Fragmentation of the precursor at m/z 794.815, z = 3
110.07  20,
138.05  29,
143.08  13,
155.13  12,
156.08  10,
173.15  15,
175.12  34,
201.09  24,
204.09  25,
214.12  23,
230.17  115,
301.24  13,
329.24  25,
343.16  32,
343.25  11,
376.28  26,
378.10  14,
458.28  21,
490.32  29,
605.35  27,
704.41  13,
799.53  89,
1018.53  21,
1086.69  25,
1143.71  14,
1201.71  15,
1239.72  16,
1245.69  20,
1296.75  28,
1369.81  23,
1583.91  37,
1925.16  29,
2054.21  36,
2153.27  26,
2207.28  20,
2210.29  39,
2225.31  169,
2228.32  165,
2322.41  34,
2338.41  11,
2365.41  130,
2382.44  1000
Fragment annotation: y1 (175.12), y5 (799.53), y9 (1239.72), y10 (1296.75), y14 (1925.16), b1 (329.24), b2 (458.28), b6 (1086.69), b7 (1143.71), b9 (1369.81), b11 (1583.91), a1 (301.24), parent (2382.44), cleaved tag (230.17)
Possible sequences:
* [TMT6plex]-VEGTLK[TMT6plex]GPEVDLK[TMT6plex]GPR | very strong
Modified residues: a TMT 6/10/11-plex tag on the N-terminus, a TMT 6/10/11-plex tag on K6 and a TMT 6/10/11-plex tag on K13; Elemental formula: C98[13C]12H187N24[15N]3O30; Calculated mass: 2381.4251 Da; Cleavages seen: 7 of 15; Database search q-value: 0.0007; Species: Homo sapiens; Observed mass: 2381.423 Da; Order taken from the database: G3-K6, P8-E9, V10-D11, L12-P15

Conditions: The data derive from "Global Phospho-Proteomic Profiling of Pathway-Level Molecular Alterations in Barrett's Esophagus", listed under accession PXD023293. The sample under study is from Homo sapiens. Conditions of this sample: material: esophageal biopsy; multiplexed: Barrett's esophagus, paired adjacent normal and non-Barrett's control biopsies. The proteins were cleaved with trypsin. The spectra were recorded on Q Exactive HF-X. Peaks come from MaxQuant's processed lists, in which most multiply charged fragments are given as 1+.